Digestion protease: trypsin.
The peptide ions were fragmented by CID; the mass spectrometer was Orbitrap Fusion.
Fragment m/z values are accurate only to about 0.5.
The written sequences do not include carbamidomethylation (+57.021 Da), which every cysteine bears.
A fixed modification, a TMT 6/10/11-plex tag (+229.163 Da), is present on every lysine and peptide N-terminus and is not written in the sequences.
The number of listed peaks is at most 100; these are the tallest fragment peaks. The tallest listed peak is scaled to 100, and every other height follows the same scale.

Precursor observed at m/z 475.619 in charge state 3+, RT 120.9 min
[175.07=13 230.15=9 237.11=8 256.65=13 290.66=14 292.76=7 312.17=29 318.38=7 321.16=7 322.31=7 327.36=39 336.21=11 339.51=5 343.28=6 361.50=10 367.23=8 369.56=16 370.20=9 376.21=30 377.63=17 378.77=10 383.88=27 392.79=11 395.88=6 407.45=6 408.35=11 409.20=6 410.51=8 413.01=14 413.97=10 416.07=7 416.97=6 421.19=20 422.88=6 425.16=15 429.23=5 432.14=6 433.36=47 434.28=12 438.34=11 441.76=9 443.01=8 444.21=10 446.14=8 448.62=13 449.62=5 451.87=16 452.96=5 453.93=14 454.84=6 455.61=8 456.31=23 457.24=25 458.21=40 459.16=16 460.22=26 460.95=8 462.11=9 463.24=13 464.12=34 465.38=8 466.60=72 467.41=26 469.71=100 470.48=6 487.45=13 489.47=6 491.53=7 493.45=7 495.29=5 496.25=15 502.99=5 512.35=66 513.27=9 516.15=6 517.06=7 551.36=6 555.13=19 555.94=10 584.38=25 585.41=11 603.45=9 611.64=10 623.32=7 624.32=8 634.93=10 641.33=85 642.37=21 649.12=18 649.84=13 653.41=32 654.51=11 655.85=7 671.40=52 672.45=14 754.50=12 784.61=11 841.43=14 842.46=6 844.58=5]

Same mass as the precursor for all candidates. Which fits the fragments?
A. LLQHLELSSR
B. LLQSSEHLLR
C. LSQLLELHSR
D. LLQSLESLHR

Answer: D
A count of matched b and y ions gives 8 for A, 10 for B, 11 for C and 16 for D.

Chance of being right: 99%
Peak annotations: y1 (175.07), y2 (312.17), y5²⁺ (321.16), b1 (343.28), y6²⁺ (377.63), b5²⁺ (392.79), y7²⁺ (421.19), y3 (425.16), b2-H2O (438.34), b2 (456.31), b6²⁺ (457.24), p-H2O³⁺ (469.71), y4-NH3 (495.29), y4 (512.35), y4 M+1 (513.27), b3 (584.38), b3 M+1 (585.41), y5-H2O (623.32), y5 (641.33), y5 M+1 (642.37), b4-H2O (653.41), b4-H2O M+1 (654.51), b4 (671.40), b4 M+1 (672.45), y6 (754.50), y7 (841.43), y7 M+1 (842.46)